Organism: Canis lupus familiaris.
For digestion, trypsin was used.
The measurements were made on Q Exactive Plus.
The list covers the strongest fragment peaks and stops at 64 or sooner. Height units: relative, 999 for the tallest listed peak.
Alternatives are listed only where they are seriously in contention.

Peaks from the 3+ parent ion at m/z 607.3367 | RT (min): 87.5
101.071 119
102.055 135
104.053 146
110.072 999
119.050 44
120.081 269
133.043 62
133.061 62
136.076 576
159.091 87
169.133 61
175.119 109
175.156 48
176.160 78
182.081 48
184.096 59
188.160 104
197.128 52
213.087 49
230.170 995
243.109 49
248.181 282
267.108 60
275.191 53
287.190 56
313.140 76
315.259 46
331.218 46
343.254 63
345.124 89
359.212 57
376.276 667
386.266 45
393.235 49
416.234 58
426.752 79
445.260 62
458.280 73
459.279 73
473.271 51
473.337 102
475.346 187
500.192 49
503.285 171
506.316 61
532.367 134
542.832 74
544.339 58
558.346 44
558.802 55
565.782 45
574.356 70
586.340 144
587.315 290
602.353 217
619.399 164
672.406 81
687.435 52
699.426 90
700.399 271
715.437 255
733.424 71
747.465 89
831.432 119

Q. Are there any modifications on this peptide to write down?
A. Yes: a TMT 6/10/11-plex tag on the N-terminus and a TMT 6/10/11-plex tag on K13.

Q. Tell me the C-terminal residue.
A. K, lysine.

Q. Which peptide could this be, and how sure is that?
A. (tmt)-GWNLMNQGASGVK(tmt)
Estimated confidence: confident, 99%
Next best: none in contention

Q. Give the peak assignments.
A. 376.276 (y1) | 475.346 (y2) | 532.367 (y3) | 619.399 (y4) | 747.465 (y6) | 287.190 (b1) | 473.271 (b2) | 587.315 (b3) | 700.399 (b4) | 831.432 (b5) | 672.406 (a4) | 101.071 (Imm-Q) | 104.053 (Imm-M) | 159.091 (Imm-W) | 230.170 (intact tag)

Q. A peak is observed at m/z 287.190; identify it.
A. The ion b1 accounts for m/z 287.190: the first residue (G), charge 1+.

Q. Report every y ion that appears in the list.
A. y1, y2, y3, y4 and y6.

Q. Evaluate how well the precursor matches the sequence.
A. The calculated value is m/z 607.3345, and the resulting error is +3.6 ppm.